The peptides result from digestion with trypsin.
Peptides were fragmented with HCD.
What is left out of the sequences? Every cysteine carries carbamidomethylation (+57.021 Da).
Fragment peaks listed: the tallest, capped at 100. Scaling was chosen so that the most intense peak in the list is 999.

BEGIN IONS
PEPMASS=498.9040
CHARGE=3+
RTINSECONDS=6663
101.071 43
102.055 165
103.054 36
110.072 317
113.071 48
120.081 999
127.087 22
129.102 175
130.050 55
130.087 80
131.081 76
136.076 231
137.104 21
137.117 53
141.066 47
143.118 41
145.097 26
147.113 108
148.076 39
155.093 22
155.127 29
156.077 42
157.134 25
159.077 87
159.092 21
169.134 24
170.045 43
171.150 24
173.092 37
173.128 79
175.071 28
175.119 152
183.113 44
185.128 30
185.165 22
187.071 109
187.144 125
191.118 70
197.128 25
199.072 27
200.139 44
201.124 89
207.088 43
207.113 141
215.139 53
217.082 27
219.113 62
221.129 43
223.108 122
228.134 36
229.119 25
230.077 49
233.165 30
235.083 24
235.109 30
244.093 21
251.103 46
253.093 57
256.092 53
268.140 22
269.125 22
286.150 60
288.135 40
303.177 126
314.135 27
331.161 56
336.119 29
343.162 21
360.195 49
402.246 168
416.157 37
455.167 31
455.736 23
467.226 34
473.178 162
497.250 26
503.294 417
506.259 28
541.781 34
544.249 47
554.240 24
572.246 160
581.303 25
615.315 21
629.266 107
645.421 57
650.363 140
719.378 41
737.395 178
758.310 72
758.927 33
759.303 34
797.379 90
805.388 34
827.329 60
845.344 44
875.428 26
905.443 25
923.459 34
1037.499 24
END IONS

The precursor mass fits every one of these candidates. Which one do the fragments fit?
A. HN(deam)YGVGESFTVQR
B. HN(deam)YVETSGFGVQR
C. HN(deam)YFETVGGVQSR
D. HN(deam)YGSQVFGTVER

Result: A, HN(deam)YGVGESFTVQR.

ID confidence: 0.99
Fragment assignments:
Imm-Q	101.071
Imm-E	102.055
Imm-H	110.072
Imm-F	120.081
Imm-Y	136.076
GE-CO internal	159.077
TV-CO internal	173.128
y1	175.119
TV-H2O internal	183.113
GE internal	187.071
ES-H2O internal	199.072
VQ-CO internal	200.139
TV internal	201.124
SF-CO internal	207.113
ES internal	217.082
VQ internal	228.134
b2-H2O	235.083
SF internal	235.109
b2	253.093
y2-NH3	286.150
y2	303.177
N(deam)YG internal	336.119
GVGE internal	343.162
y6-H2O 2+	360.195
y3	402.246
b3	416.157
b4-H2O	455.167
b4	473.178
y4	503.294
a5	544.249
b5-H2O	554.240
b5	572.246
b6	629.266
y5	650.363
y6-H2O	719.378
y6	737.395
b7	758.310
b8-H2O	827.329
b8	845.344
y8-H2O	905.443
y8	923.459